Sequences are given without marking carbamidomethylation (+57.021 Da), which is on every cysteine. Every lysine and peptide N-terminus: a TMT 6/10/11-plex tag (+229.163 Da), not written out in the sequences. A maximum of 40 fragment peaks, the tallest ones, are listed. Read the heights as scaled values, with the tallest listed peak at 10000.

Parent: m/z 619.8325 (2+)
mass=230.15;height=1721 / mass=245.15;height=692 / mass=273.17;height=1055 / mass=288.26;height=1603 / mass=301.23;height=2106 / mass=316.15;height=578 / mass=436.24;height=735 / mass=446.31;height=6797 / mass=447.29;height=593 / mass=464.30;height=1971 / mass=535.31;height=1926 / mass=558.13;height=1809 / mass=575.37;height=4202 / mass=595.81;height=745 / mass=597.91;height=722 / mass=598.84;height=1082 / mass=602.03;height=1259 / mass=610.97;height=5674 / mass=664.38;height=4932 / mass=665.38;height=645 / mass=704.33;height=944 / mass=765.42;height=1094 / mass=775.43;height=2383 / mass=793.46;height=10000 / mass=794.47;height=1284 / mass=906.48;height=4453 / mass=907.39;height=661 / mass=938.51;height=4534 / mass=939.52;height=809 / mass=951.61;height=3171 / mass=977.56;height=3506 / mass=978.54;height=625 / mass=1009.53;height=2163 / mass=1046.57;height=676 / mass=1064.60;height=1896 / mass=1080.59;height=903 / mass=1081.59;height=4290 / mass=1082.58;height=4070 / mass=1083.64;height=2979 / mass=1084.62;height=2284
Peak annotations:
| m/z | ion |
|---|---|
| 245.15 | y2-NH3 |
| 273.17 | a1 |
| 288.26 | y5 2+ |
| 301.23 | b1 |
| 316.15 | y3-NH3 |
| 436.24 | a2 |
| 446.31 | y4 |
| 464.30 | b2 |
| 535.31 | b3 |
| 575.37 | y5 |
| 610.97 | p-H2O 2+ |
| 664.38 | b4 |
| 665.38 | b4 isotope |
| 704.33 | y6 |
| 765.42 | a5 |
| 775.43 | y7 |
| 793.46 | b5 |
| 794.47 | b5 isotope |
| 906.48 | b6 |
| 907.39 | b6 isotope |
| 938.51 | y8 |
| 939.52 | y8 isotope |
| 977.56 | b7 |
| 978.54 | b7 isotope |
| 1046.57 | b8-H2O |
| 1064.60 | b8 |
Proposed sequence: AYAEELASR
Estimated confidence: 99%
Elemental formula: C51[13C]4H88N13[15N]O18
Precursor error: -0.1 ppm
Protein match: Inactive hydroxysteroid dehydrogenase-like protein 1 (HSDL1, Q3SXM5)
Neutral mass: 1237.650 Da

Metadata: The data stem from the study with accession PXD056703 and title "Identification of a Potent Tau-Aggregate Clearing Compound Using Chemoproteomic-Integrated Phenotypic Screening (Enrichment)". Biological source: Homo sapiens. Chemoproteomic target identification for a tau-aggregate clearing compound: SH-SY5Y cells were treated with photoaffinity/alkyne probe compounds with or without excess competitor compound, and probe-labelled proteins were enriched and quantified by TMT multiplexing. The study aims to find the protein targets (e.g. ER thioredoxin-domain proteins) that mediate tau aggregate clearance. Experimental condition: strain: SH-SY5Y; material: cell lysate; extract: streptavidin enrichment of probe-labelled proteins. The digest was prepared with trypsin. Instrument: Orbitrap Fusion Lumos, CID. Expect fragment mass errors of up to 0.5 m/z.